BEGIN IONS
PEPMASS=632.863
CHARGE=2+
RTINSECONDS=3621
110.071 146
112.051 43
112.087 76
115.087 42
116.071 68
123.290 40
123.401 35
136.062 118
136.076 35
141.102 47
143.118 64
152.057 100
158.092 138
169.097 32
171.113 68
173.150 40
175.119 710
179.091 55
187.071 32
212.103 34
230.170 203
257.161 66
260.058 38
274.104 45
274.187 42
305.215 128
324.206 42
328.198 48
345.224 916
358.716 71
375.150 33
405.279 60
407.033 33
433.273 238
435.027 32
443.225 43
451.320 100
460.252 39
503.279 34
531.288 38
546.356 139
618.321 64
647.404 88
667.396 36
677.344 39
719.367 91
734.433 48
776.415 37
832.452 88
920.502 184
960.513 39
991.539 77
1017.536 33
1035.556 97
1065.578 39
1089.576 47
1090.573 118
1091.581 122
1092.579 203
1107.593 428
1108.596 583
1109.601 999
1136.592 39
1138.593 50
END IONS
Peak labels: 175.119 -> y1, 274.187 -> y2, 345.224 -> y3, 460.252 -> y4, 531.288 -> y5, 618.321 -> y6, 719.367 -> y7, 832.452 -> y8, 433.273 -> b1, 546.356 -> b2, 647.404 -> b3, 734.433 -> b4, 920.502 -> b6, 991.539 -> b7, 158.092 -> y1-NH3, 257.161 -> y2-NH3, 328.198 -> y3-NH3, 443.225 -> y4-NH3, 405.279 -> a1, 274.104 -> internal SAD, 375.150 -> internal TSAD, 112.087 -> imm(R-NH3), 305.215 -> intact tag
Match: (tmtpro)-QITSADAVR (99%)
PTMs: a TMTpro tag on the N-terminus
Molecular formula: C47[13C]7H94N14[15N]2O18
Bonds covered: 8 of 8
Protein's organism: Homo sapiens
Stretches of unproven order: none

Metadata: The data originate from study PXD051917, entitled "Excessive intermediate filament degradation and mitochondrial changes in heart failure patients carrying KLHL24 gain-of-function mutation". Species of origin: Homo sapiens. Digestion of the proteins employed trypsin. Measured on Orbitrap Exploris 480 (HCD).